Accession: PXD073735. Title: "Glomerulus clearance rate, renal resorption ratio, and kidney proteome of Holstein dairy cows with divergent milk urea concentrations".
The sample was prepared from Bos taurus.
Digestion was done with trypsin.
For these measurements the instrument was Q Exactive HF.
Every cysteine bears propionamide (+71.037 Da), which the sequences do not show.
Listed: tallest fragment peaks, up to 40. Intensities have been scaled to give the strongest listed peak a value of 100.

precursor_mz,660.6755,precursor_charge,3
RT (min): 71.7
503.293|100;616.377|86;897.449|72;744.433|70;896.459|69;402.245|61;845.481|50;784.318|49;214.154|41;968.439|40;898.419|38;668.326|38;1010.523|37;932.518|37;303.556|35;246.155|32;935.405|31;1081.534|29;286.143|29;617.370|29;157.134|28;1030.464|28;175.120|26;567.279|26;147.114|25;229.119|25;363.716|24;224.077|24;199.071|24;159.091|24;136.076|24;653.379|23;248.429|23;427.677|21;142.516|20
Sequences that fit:
1) QISQDFSELSTQLTGVAR (confidence 0.99)
PTMs: none | Chemical formula: C84H138N24O31 | Calculated mass: 1978.9960 Da | Mass error: +4.4 ppm | Share of listed intensity explained: 42% | Backbone bonds with an ion: 9 of 17 | Observed mass: 1979.005 Da | Order taken from the database: Q1-E8, G15-V16
Fragment matches:
503.293|100 y5;616.377|86 y6;897.449|72 none;744.433|70 y7;896.459|69 none;402.245|61 y4;845.481|50 y8;784.318|49 none;214.154|41 a2;968.439|40 none;898.419|38 none;668.326|38 none;1010.523|37 none;932.518|37 y9;303.556|35 none;246.155|32 y2;935.405|31 b8;1081.534|29 none;286.143|29 none;617.370|29 none;157.134|28 none;1030.464|28 none;175.120|26 y1;567.279|26 none;147.114|25 none;229.119|25 none;363.716|24 y7-H2O++;224.077|24 none;199.071|24 none;159.091|24 none;136.076|24 none;653.379|23 none;248.429|23 none;427.677|21 none;142.516|20 none
Probably co-isolated: GDRDDGPAIAIDLTGFSEK, charge 3, m/z 659.66; its peaks: y1 (147.11), y5 (567.28), y6 (668.33), b8 (784.32), b10 (968.44)